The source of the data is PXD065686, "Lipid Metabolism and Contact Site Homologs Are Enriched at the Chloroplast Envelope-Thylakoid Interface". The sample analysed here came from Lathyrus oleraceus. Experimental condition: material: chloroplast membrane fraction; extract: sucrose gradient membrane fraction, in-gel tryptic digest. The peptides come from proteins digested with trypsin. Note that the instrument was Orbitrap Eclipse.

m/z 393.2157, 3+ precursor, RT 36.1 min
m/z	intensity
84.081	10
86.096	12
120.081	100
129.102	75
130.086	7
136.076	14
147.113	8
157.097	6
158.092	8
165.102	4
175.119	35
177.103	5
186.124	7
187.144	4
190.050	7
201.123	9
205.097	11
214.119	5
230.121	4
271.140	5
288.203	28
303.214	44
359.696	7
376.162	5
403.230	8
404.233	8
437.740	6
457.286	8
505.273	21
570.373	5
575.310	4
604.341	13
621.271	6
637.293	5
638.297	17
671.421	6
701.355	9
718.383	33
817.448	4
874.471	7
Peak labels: [(175.12, "y1+"), (303.21, "y2+"), (505.27, "y4+"), (604.34, "y5+"), (718.38, "y6+"), (359.70, "y6++"), (817.45, "y7+"), (874.47, "y8+"), (437.74, "y8++"), (157.10, "b2+"), (158.09, "y1-NH3+"), (701.36, "y6-NH3+"), (129.10, "a2+"), (177.10, "internal FG-CO"), (186.12, "internal VN-CO"), (205.10, "internal FG"), (214.12, "internal VN"), (271.14, "internal GVN"), (84.08, "imm K-NH3"), (120.08, "imm F")]
Assignment: GVFGVNVSDKR 0.99
Chemical formula: C51H84N16O16
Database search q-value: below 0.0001
From protein: Embryo defective 1703 (KIW84_045466, A0A9D4XNW4)
Location: 1325-1335
Protein's organism: Pisum sativum
Precursor neutral mass: 1176.625 Da
Order taken from the database: G1-V2, S8-D9